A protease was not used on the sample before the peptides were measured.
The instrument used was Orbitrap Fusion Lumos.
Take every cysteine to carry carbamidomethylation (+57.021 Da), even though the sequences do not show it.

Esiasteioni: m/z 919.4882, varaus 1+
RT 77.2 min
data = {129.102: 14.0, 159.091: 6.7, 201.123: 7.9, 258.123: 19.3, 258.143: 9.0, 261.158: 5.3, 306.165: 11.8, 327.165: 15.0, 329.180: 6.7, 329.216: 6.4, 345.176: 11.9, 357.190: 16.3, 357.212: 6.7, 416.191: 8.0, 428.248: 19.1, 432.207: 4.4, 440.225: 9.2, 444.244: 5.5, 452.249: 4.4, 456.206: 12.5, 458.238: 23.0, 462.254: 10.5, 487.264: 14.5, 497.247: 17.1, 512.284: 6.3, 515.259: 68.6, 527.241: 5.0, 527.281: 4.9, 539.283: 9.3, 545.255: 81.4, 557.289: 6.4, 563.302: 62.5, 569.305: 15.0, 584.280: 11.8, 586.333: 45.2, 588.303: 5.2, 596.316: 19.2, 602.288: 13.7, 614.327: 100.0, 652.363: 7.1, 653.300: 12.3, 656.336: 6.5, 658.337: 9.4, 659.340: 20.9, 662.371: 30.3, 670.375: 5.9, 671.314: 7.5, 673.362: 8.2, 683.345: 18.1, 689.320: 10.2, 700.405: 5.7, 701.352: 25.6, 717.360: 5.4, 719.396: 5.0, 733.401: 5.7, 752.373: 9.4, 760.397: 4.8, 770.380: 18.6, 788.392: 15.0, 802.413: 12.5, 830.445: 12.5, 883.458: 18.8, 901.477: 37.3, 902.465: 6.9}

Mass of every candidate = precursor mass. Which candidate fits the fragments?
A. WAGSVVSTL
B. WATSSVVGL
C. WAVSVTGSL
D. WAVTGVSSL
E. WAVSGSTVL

(D)
Compare the matched b and y ions: 4 for A, 4 for B, 7 for C, 11 for D and 7 for E.

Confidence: 99%
Peak assignments: 159.091 (immonium W); 201.123 (y2-H2O); 258.123 (b2); 258.143 (internal VTG); 306.165 (y3); 329.180 (internal AVTG); 345.176 (internal TGVS); 357.190 (b3); 357.212 (internal VTGV); 440.225 (b4-H2O); 444.244 (y5-H2O); 458.238 (b4); 462.254 (y5); 487.264 (a5); 497.247 (b5-H2O); 515.259 (b5); 563.302 (y6); 586.333 (a6); 596.316 (b6-H2O); 614.327 (b6); 662.371 (y7); 683.345 (b7-H2O); 733.401 (y8); 760.397 (a8); 770.380 (b8-H2O); 788.392 (b8); 901.477 (parent-H2O); 902.465 (parent-NH3)